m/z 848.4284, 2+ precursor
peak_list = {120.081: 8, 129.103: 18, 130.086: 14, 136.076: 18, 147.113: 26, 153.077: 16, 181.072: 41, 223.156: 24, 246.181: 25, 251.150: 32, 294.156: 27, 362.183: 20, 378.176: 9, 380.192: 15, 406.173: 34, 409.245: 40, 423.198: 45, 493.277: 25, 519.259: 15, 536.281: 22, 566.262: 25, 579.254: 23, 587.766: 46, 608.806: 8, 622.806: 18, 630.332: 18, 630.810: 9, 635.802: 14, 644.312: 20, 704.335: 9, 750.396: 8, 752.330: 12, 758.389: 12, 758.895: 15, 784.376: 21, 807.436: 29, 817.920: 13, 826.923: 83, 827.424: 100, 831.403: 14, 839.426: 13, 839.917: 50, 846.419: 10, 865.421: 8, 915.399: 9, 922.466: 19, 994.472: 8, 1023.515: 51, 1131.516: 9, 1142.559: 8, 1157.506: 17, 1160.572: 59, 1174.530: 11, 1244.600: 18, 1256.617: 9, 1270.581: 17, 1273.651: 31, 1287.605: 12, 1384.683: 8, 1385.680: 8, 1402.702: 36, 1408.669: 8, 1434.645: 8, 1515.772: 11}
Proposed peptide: (+43.01)-HIELHTDGNNIYVK (prob. 99%)
PTMs: carbamylation on the N-terminus
Theoretical neutral mass: 1694.8376 Da
Precursor mass error: +2.7 ppm
Explained intensity: 66%
Bonds covered: 11 of 13
Protein: Zinc finger protein 800 (ZNF800, Q2TB10)
Precursor neutral mass: 1694.842 Da
Fragment annotation:
129.10 y1-H2O
130.09 y1-NH3
136.08 Y immonium
147.11 y1
153.08 a1
181.07 b1
223.16 int(LH-CO)
246.18 y2
251.15 int(LH)
294.16 b2
362.18 int(ELH-H2O)
380.19 int(ELH)
409.25 y3
423.20 b3
493.28 int(IELH)
536.28 b4
579.25 b10-NH3²⁺
587.77 b10²⁺
635.80 b11-NH3²⁺
644.31 b11²⁺
758.39 y13²⁺
758.90 y13²⁺ isotope
807.44 y7
839.43 parent-H2O²⁺
839.92 parent-NH3²⁺
922.47 y8
1023.52 y9
1142.56 y10-H2O
1157.51 b10-NH3
1160.57 y10
1174.53 b10
1256.62 y11-NH3
1270.58 b11-NH3
1273.65 y11
1287.61 b11
1384.68 y12-H2O
1385.68 y12-NH3
1402.70 y12
1515.77 y13

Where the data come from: Organism: Homo sapiens. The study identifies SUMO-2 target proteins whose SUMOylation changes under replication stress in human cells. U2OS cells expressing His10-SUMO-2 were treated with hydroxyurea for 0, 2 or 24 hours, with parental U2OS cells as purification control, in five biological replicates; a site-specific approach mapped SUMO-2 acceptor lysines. Sample conditions: strain: U2OS; treatment: untreated; time: 0 h; extract: His10-SUMO-2 conjugate purification (denaturing). The protein sample was treated with trypsin for digestion. The technique used to fragment the peptides was HCD.